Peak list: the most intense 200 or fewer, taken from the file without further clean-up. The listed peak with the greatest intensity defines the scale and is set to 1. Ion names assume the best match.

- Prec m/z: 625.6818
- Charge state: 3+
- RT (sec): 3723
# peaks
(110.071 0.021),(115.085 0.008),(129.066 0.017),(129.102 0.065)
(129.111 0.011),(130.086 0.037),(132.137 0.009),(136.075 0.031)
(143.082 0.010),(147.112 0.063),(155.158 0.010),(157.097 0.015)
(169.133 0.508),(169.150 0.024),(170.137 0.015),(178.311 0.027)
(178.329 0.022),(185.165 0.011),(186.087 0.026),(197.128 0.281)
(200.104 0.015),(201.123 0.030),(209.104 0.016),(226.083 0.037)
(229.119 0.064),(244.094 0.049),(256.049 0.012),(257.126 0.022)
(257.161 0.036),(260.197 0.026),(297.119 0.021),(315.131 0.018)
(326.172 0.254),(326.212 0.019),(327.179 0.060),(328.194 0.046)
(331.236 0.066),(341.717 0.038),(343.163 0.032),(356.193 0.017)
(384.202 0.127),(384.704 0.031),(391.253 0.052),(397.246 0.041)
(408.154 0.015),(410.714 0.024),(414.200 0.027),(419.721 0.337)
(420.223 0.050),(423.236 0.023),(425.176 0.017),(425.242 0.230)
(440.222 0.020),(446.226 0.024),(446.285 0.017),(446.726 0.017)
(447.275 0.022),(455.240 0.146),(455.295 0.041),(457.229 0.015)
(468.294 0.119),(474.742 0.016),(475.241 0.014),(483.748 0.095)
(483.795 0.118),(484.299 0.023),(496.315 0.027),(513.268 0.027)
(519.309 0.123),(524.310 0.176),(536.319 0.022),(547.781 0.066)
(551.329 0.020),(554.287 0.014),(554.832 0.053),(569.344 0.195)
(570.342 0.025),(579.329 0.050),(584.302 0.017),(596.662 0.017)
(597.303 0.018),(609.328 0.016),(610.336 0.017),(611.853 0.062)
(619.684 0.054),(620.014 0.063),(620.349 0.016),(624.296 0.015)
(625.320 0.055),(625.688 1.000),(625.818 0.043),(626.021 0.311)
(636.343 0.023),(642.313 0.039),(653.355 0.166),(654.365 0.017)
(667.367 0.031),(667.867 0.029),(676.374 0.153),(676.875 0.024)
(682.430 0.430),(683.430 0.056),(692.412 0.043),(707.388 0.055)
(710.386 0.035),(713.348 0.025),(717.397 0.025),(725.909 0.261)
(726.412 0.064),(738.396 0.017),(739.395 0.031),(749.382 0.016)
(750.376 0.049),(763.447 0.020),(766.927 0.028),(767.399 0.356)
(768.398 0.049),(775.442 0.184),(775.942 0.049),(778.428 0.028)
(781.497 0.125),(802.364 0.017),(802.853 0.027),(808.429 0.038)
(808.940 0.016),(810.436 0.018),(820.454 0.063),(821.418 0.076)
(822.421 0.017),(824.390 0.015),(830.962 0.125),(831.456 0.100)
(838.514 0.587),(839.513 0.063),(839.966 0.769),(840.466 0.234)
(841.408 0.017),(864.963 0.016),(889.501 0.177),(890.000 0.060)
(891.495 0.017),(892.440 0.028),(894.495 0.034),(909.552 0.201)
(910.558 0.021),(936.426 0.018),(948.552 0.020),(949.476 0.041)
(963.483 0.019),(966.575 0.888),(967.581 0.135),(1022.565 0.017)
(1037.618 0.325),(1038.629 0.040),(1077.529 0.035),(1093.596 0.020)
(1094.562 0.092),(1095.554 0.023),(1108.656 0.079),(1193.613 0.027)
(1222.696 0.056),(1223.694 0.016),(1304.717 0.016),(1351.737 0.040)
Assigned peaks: 110.07 imm H | 129.07 internal AG | 129.10 y1-18 | 130.09 y1-17 | 143.08 internal AA | 147.11 y1 | 157.10 internal GV | 169.13 a2 | 170.14 a2 13C | 186.09 internal NA | 197.13 b2 | 200.10 internal AAG | 201.12 internal VE-28 | 209.10 internal HA | 226.08 internal EN-18 | 229.12 internal VE | 244.09 internal EN | 257.13 internal NAA | 260.20 y2 | 297.12 internal ENA-18 | 315.13 internal ENA | 326.17 b3 | 331.24 y3 | 341.72 y6(2+) | 343.16 internal VEN | 391.25 y7(2+) | 397.25 a4 | 414.20 internal VENA | 423.24 internal LTHA | 425.24 b4 | 457.23 internal EVVE | 468.29 y4 | 483.80 y10(2+) | 484.30 y10(2+) 13C | 496.32 a5 | 519.31 y11(2+) | 524.31 b5 | 551.33 y5-18 | 554.83 y12(2+) | 569.34 y5 | 570.34 y5 13C | 611.85 y13(2+) | 619.68 p-18(3+) | 620.01 p-18(3+) 13C | 620.35 p-18(3+) 13C2 | 625.69 p(3+) | 626.02 p(3+) 13C | 653.36 b6 | 667.37 y14-18(2+) | 667.87 y14-18(2+) 13C | 676.37 y14(2+) | 676.88 y14(2+) 13C | 682.43 y6 | 683.43 y6 13C | 717.40 y15-17(2+) | 725.91 y15(2+) | 726.41 y15(2+) 13C | 749.38 b7-18 | 750.38 b7-17 | 766.93 y16-17(2+) | 767.40 b7 | 768.40 b7 13C | 775.44 y16(2+) | 775.94 y16(2+) 13C | 781.50 y7 | 808.43 b17(2+) | 821.42 b8-17 | 822.42 b8-17 13C | 830.96 y17-18(2+) | 831.46 y17-18(2+) 13C | 838.51 y8 | 839.51 y8 13C | 839.97 y17(2+) | 840.47 y17(2+) 13C | 864.96 b18(2+) | 889.50 y18(2+) | 890.00 y18(2+) 13C | 892.44 b9-17 | 909.55 y9 | 910.56 y9 13C | 949.48 b10-17 | 966.58 y10 | 967.58 y10 13C | 1037.62 y11 | 1038.63 y11 13C | 1077.53 b12-17 | 1094.56 b12 | 1108.66 y12 | 1193.61 b13 | 1222.70 y13 | 1223.69 y13 13C | 1351.74 y14
ID: PVEVVENAAGAGVLTHALK, 99%
Modifications: none
Elemental formula: C83H139N23O26
Share of listed intensity explained: 82%
Order not fixed by the main ion series: none

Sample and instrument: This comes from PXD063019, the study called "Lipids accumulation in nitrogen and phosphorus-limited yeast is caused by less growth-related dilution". Species in the dataset: Yarrowia lipolytica and Rhodotorula toruloides. Experimental condition: strain: IFO0880; material: cells; method: label-free data-dependent acquisition, Orbitrap Fusion Lumos. Protein digestion was performed with trypsin. The experiment used HCD for fragmentation.